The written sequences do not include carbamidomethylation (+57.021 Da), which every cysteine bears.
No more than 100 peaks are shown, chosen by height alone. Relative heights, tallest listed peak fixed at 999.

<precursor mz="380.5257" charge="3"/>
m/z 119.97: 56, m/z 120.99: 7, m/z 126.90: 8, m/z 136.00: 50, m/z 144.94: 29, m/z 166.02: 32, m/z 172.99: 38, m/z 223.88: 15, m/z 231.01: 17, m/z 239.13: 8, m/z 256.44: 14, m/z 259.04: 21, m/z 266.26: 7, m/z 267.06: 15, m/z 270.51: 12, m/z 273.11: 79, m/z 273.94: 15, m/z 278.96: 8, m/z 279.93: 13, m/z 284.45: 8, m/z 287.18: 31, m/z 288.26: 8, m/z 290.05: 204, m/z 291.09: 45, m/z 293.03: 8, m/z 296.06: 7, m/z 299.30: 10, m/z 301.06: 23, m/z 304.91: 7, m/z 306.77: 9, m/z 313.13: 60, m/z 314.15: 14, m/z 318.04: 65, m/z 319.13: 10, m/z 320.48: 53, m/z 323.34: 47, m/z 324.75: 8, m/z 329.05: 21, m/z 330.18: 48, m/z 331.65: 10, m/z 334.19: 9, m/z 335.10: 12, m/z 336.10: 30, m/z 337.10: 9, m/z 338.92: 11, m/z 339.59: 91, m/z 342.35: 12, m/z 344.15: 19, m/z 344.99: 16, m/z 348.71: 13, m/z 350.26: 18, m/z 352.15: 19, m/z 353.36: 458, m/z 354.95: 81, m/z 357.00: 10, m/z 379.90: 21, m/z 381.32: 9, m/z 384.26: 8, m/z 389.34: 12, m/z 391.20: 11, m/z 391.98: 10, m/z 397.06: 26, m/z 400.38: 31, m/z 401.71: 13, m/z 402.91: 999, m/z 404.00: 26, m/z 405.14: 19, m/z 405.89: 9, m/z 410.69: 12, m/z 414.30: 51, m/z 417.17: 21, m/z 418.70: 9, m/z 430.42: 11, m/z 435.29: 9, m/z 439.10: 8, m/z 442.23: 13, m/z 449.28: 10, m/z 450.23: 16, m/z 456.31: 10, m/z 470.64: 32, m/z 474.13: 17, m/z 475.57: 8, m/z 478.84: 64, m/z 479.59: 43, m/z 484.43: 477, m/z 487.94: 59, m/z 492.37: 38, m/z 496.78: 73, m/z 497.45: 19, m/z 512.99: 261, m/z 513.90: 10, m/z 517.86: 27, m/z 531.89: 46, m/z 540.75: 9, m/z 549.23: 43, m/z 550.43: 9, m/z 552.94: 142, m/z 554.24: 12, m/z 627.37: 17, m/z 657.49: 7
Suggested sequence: DGYVRVHFF (0.99)
Calculated monoisotopic mass: 1138.5560 Da
Error: -0.6 ppm
Explained intensity: 56%
Organism: Schizosaccharomyces pombe
Order not shown by the fragments: V6-H7
Fragment matches: 119.97 immonium F, 136.00 immonium Y, 166.02 y1, 172.99 b2, 313.13 y2, 318.04 b3-H2O, 336.10 b3, 353.36 y5^2+, 402.91 y6^2+, 414.30 b7^2+, 484.43 y7^2+, 512.99 y8^2+, 549.23 y4, 550.43 y4 iso1

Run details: The sample was sourced from Schizosaccharomyces pombe OY26. Sample conditions: strain: oy26; material: whole cell lysate; extract: in-gel digest with AspN. The digestion used Asp-N. Run on LTQ Orbitrap Elite, fragmented with CID. The fragment scans are low resolution (about ±0.5 m/z).